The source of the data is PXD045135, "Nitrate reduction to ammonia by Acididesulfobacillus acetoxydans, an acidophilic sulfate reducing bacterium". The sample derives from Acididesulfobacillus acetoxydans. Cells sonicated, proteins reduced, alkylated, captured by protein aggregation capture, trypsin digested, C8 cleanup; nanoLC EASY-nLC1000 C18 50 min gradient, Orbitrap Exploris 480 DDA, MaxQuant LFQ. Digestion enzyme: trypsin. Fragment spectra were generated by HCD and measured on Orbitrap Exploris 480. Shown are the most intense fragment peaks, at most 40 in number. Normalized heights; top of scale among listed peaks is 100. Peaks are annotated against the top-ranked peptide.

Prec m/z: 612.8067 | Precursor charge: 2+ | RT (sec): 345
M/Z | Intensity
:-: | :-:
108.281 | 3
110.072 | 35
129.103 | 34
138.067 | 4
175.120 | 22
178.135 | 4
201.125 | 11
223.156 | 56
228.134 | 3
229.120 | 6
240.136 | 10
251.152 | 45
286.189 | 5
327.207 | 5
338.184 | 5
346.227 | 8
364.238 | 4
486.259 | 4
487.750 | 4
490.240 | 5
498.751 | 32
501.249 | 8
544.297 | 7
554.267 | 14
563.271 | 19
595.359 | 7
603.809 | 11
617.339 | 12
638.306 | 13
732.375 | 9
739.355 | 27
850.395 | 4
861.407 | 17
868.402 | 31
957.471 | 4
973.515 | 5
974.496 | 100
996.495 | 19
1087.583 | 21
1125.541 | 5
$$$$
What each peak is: 110.072: immonium H | 175.120: y1 | 201.125: a2 | 229.120: b2 | 338.184: y2 | 486.259: b4 | 490.240: y7-NH3^2 | 498.751: y7^2 | 501.249: y3 | 554.267: y8-H2O^2 | 563.271: y8^2 | 603.809: precursor-H2O^2 | 638.306: y4 | 739.355: y5 | 850.395: y6-H2O | 868.402: y6 | 996.495: y7 | 1125.541: y8
Assignment: VEKETHYYR [99%]
PTMs: none | Theoretical neutral mass: 1223.5935 Da | Matched intensity: 43% | Protein's organism: Acididesulfobacillus acetoxydans | Order not fixed by the main ion series: none